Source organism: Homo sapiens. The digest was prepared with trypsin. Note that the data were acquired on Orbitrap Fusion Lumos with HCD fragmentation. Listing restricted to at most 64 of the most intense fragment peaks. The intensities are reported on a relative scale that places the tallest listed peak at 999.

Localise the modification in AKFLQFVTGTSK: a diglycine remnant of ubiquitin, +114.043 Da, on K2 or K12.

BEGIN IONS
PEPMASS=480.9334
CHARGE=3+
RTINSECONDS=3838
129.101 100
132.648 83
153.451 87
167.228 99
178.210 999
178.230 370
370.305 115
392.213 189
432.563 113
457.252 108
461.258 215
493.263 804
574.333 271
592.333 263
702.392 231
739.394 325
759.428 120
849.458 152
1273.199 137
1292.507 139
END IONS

The location is K2: AK[+114.0429]FLQFVTGTSK. The assignment to K2 agrees with y5 at 493.263, b4 at 574.333 and y7 at 739.394, while the assignment to K12 does not.

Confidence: 0.99
Labelled peaks: 392.21: y4; 493.26: y5 +T; 592.33: y6 +V; 739.39: y7 +F; 457.25: y11+++; 461.26: b3 +AK[+114.0429]F; 574.33: b4 +L; 702.39: b5 +Q; 849.46: b6 +F; 129.10: y1-H2O